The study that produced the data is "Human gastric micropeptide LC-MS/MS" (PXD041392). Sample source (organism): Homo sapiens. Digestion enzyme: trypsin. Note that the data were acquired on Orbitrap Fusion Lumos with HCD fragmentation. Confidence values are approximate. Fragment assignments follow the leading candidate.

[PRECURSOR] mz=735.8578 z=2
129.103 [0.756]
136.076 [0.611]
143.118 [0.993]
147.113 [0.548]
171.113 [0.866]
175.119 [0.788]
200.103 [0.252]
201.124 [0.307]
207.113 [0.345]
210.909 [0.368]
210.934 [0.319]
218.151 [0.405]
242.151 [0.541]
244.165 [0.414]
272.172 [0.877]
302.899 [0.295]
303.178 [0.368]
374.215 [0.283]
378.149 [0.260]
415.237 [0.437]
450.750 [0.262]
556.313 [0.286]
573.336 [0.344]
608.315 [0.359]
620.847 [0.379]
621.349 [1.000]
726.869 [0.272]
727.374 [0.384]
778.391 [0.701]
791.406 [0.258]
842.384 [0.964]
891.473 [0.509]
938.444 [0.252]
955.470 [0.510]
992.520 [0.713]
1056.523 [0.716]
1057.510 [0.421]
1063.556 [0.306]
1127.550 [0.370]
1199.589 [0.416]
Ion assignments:
175.12 → y1 +R
303.18 → y3 +GA
374.22 → y4 +A
608.32 → y6 +AY
842.38 → y8 +SM(ox)
955.47 → y9 +L
1056.52 → y10 +T
1127.55 → y11 +A
200.10 → b3 +AGA
891.47 → y9-CH4SO
938.44 → y9-NH3
992.52 → y10-CH4SO
1063.56 → y11-CH4SO
136.08 → immonium Y
Candidate: AGAGSATLSM(ox)AYAGAR
Confidence: near certain, 99%
Modified residues: oxidation on M10; Elemental formula: C60H99N19O22S; Mass error: +5.3 ppm; Explained intensity: 36%; Bonds covered: 9 of 15; Neutral mass: 1469.701 Da; Order not fixed by the main ion series: A1-A3, G4-S5, S9-M10, A11-Y12, G14-A15